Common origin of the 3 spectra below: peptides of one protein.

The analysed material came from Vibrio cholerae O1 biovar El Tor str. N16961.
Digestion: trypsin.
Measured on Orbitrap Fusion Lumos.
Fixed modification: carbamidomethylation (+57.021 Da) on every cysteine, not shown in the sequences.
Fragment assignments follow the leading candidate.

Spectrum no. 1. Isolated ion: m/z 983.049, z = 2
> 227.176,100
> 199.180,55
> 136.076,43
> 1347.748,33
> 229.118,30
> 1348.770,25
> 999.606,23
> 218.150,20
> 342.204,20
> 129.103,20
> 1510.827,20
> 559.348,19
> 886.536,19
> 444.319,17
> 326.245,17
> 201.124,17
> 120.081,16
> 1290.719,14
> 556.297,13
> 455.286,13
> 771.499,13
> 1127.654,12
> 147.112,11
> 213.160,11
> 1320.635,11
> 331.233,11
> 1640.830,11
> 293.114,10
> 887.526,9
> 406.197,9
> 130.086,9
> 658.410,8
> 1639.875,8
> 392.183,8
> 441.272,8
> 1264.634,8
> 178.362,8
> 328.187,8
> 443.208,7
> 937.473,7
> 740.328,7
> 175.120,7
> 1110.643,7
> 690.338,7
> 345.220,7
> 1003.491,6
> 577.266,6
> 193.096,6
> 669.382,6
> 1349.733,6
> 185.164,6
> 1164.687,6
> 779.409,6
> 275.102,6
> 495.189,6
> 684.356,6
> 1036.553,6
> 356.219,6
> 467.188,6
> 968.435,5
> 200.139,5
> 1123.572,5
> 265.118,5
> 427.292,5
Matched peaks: 227.18 (b2); 199.18 (a2); 136.08 (imm(Y)); 1347.75 (y12); 229.12 (internal VE); 999.61 (y9); 218.15 (y2); 342.20 (internal LVE); 129.10 (y1-H2O); 1510.83 (y13); 559.35 (y5); 886.54 (y8); 444.32 (y4); 326.25 (b3); 201.12 (y2-NH3); 1290.72 (y11); 455.29 (b4); 771.50 (y7); 1127.65 (y10); 147.11 (y1); 213.16 (internal LV); 331.23 (y3); 293.11 (internal EY); 130.09 (y1-NH3); 658.41 (y6); 1639.88 (y14); 392.18 (internal VEY); 441.27 (internal LDLV); 328.19 (internal DLV); 1110.64 (y10-NH3); 185.16 (internal LV-CO); 275.10 (internal EY-H2O); 200.14 (y2-H2O); 265.12 (internal EY-CO); 427.29 (y4-NH3)
Candidates, best first: {"ILVEYGYQLDLVDLIAK": "99%"}

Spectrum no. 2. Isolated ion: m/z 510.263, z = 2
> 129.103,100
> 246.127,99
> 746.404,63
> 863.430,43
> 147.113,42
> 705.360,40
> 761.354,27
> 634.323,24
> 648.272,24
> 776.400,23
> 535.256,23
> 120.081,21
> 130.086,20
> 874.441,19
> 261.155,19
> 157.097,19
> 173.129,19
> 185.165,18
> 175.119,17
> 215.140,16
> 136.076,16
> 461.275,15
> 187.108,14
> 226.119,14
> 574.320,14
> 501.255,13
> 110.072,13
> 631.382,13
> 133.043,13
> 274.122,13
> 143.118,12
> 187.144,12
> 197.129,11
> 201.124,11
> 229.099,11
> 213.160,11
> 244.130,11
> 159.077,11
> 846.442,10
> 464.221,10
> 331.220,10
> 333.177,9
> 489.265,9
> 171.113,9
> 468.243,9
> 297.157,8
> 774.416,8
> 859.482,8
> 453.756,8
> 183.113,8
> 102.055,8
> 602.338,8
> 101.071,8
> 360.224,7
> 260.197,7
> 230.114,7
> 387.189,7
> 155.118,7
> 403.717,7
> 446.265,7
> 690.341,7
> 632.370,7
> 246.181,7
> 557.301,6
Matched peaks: 129.10 (a2); 863.43 (y9); 147.11 (y1); 705.36 (y7); 634.32 (y6); 776.40 (y8); 535.26 (y5); 130.09 (y1-NH3); 157.10 (b2); 226.12 (b3-H2O); 501.26 (prec-H2O++); 274.12 (internal AMA); 244.13 (b3); 464.22 (y4); 333.18 (y3); 297.16 (b4-H2O); 230.11 (internal SAA)
Candidates, best first: {"GVSAAVAMADK": "99%"}

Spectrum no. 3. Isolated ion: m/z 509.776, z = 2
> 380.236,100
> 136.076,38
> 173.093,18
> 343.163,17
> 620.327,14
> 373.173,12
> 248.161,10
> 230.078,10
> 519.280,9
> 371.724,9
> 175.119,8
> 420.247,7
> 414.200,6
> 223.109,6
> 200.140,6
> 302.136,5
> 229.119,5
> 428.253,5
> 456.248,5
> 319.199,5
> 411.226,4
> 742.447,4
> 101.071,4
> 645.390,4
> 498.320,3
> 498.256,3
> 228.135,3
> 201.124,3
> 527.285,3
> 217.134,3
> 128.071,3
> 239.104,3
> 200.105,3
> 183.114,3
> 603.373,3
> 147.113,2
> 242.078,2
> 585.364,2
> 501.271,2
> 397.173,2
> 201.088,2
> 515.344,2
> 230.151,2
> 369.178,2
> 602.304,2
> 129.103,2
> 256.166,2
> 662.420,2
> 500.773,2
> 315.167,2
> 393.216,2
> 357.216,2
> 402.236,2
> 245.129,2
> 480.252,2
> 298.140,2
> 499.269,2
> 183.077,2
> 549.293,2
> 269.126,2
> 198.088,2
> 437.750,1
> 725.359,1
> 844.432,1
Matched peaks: 380.24 (y6++); 371.72 (y6-NH3++); 175.12 (y1); 645.39 (y5-NH3); 498.32 (y4-NH3); 242.08 (b3-H2O); 515.34 (y4); 500.77 (prec-H2O++); 437.75 (y7++); 844.43 (b8)
Candidates, best first: {"GSDPFALRR": "99%"}

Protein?
Glycine--tRNA ligase beta subunit (glyS, Q9KVW8).

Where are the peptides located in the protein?
GVSAAVAMADK (446-456), GSDPFALRR (472-480), ILVEYGYQLDLVDLIAK (488-504).

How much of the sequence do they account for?
Coverage: 37 of 688 residues, 5%.